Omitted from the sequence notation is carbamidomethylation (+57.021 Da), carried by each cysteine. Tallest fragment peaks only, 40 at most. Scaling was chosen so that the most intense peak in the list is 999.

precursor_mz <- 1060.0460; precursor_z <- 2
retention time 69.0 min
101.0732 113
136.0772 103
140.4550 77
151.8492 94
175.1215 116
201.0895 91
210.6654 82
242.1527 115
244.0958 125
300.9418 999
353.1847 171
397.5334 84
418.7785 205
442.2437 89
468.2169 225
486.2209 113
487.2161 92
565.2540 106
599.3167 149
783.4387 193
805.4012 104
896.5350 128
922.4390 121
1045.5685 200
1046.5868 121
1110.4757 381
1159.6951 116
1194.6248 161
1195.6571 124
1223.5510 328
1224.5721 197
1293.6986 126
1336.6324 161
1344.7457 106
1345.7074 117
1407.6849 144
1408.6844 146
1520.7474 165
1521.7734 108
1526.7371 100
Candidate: ELQDIIAILGMDELSDSEK (confidence 90%)
Formula: C90H151N21O35S
Matched intensity: 37%
Bond coverage: 7 of 18
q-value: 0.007
Source protein: ATP synthase subunit beta (atpD, A0AAW9JY46)
Location: 383-401
Order taken from the database: E1-D4, G10-L14, S15-K19
Identified fragments:
565.2540: y5
1110.4757: y10
1223.5510: y11
1336.6324: y12
1407.6849: y13
1520.7474: y14
486.2209: b4
599.3167: b5
783.4387: b7
353.1847: b3-H2O
468.2169: b4-H2O
101.0732: imm. Q
1408.6844: y13 13C

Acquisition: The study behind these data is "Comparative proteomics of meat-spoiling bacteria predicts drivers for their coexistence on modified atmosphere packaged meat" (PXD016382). Digested with trypsin. MS2 spectra: HCD, acquired on Q Exactive HF-X.